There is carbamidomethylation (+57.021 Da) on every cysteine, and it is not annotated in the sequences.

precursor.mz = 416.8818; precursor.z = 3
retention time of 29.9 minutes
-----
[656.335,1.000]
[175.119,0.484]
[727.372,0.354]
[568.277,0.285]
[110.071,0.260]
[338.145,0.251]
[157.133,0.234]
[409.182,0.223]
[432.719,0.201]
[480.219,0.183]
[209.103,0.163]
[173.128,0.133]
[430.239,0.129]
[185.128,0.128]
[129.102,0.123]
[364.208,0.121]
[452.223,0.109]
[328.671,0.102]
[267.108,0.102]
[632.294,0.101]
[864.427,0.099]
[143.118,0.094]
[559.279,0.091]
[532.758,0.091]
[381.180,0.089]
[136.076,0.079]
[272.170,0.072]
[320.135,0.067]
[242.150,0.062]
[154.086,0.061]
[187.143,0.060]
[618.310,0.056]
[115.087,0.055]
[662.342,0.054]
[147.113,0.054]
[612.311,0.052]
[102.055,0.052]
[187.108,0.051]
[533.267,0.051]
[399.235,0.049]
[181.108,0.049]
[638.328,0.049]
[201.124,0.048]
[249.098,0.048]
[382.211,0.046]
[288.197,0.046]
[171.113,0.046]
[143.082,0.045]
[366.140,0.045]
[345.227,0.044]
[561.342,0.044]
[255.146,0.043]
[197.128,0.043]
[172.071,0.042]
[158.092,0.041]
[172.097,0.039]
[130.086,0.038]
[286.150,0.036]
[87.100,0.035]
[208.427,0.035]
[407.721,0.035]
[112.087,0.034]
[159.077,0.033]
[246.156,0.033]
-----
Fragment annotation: 656.335 y6; 175.119 y1; 727.372 y7; 568.277 y11++; 110.071 immonium H; 338.145 AEH internal; 157.133 a2; 409.182 AAEH internal; 432.719 y8++; 209.103 HA internal; 430.239 y4; 185.128 b2; 328.671 y6++; 267.108 EH internal; 864.427 y8; 559.279 y5; 532.758 y10++; 272.170 y2; 320.135 AEH-H2O internal; 115.087 AA-CO internal; 102.055 immonium E; 181.108 HA-CO internal; 638.328 y6-H2O; 249.098 EH-H2O internal; 143.082 AA internal; 255.146 y2-NH3; 158.092 y1-NH3; 112.087 immonium R-NH3; 159.077 GT internal
Peptide call: IAAEHAPEGTPR
Confidence: 99%
PTMs: none
Organism: Amycolatopsis mediterranei
Measured neutral mass: 1247.624 Da

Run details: Taxon: Amycolatopsis mediterranei S699. Conditions of this sample: material: cells. Proteolytic enzyme: trypsin. Instrument: Q Exactive.